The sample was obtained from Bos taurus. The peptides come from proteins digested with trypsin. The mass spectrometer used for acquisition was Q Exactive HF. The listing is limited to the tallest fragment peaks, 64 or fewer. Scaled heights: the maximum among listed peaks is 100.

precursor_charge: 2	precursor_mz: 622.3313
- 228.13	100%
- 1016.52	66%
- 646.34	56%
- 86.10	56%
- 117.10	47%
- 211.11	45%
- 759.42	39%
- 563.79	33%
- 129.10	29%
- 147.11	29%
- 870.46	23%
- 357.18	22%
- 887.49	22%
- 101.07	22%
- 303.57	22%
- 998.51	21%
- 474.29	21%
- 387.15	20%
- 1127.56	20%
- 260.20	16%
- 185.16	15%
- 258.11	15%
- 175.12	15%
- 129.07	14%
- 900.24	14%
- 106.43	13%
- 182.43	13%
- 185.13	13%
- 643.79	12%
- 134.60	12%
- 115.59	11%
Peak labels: 86.10 -> Imm-L/I, 101.07 -> Imm-Q, 129.10 -> y1-H2O, 147.11 -> y1, 211.11 -> b2-NH3, 228.13 -> b2, 258.11 -> int. QE, 260.20 -> y2, 357.18 -> b3, 387.15 -> int. GDDV, 474.29 -> y4, 563.79 -> y10-H2O^2+, 646.34 -> y6, 759.42 -> y7, 870.46 -> y8-NH3, 887.49 -> y8, 998.51 -> y9-H2O, 1016.52 -> y9, 1127.56 -> y10-NH3
Candidate: VQEQLGDDVIK
Chance of being right: 0.99
Theoretical neutral mass: 1242.6456 Da | Error: +2.0 ppm | Matched intensity: 76% | Backbone bonds with an ion: 7 of 10 | Protein's organism: Bos taurus | Measured neutral mass: 1242.648 Da | Order not fixed by the main ion series: V1-Q2, G6-D7, D8-V9